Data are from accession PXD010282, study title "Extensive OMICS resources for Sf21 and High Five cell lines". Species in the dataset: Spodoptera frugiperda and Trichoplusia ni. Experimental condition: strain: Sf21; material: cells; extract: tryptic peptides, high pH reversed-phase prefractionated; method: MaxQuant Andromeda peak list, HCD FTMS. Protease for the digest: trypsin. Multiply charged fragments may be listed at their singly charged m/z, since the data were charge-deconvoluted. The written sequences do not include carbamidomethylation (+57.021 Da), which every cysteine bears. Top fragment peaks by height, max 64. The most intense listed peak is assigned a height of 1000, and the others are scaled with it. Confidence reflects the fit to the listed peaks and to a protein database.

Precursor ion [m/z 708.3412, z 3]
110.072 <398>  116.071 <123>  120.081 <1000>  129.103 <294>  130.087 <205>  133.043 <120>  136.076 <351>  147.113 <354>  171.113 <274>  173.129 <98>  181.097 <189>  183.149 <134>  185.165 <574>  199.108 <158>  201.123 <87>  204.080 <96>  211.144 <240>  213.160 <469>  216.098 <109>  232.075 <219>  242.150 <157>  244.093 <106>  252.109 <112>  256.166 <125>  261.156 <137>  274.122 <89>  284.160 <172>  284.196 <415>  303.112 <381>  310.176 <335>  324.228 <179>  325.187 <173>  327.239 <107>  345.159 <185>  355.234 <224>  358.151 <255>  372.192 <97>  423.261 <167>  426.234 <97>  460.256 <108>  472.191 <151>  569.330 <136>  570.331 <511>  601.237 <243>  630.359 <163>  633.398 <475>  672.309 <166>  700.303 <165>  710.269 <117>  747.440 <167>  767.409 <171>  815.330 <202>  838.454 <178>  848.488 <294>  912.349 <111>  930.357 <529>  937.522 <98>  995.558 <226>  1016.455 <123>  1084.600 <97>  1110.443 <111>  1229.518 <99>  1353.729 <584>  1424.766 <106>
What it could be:
#1 YGHNEVDDPTFTNPLLYK	confident, 99%
Matched intensity: 56% | Cleavages seen: 13 of 17 | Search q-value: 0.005 | Protein match: Probable 2-oxoglutarate dehydrogenase E1 component DHKTD1 homolog, mitochondrial (LOC118269921, A0A9R0F6R4) | Location: 432-449 | Organism: Spodoptera frugiperda | Order taken from the database: Y1-H3, P9-T10, P14-L15
Fragment matches:
* 147.113 = y1
* 310.176 = y2
* 423.261 = y3
* 633.398 = y5
* 747.440 = y6
* 848.488 = y7
* 995.558 = y8
* 358.151 = b3
* 472.191 = b4
* 601.237 = b5
* 700.303 = b6
* 815.330 = b7
* 930.357 = b8
* 129.103 = y1-H2O
* 130.087 = y1-NH3
* 912.349 = b8-H2O
* 1110.443 = b10-H2O
* 672.309 = a6
* 171.113 = internal PT-CO
* 181.097 = internal PT-H2O
* 183.149 = internal PL-CO
* 199.108 = internal PT
* 211.144 = internal PL
* 216.098 = internal TN
* 244.093 = internal NE
* 252.109 = internal HN
* 324.228 = internal PLL
* 325.187 = internal NPL
* 426.234 = internal TNPL
* 110.072 = Imm-H
* 120.081 = Imm-F
* 136.076 = Imm-Y